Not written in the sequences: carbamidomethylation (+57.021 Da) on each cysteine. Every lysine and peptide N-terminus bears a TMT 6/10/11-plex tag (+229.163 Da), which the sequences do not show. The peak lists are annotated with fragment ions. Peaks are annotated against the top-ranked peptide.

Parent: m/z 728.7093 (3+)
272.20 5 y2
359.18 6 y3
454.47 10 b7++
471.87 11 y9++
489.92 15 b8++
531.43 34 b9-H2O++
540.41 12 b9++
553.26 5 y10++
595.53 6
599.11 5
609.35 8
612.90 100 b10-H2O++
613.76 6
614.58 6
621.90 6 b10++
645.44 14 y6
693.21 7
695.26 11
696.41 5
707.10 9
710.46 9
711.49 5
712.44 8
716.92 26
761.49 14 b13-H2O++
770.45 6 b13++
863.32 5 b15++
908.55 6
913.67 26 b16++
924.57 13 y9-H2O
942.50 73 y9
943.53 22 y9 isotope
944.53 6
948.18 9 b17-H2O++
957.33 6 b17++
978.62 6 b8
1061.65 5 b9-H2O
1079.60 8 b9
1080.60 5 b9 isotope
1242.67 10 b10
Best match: GSEGYLAATYPTVGQTSPR (strong)
Monoisotopic mass: 2183.1062 Da
Cleavages seen: 8 of 18
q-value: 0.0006
Protein: Neurofibromin (NF1, P21359)
Location: 2499-2517
Taxon: Homo sapiens
Observed mass: 2183.106 Da

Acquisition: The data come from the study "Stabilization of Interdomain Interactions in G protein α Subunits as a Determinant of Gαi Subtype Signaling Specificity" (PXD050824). Species of origin: Homo sapiens. Peptides were produced with trypsin as the protease. Instrument: Orbitrap Fusion (fragmentation by CID). Fragment m/z values are accurate only to about 0.5.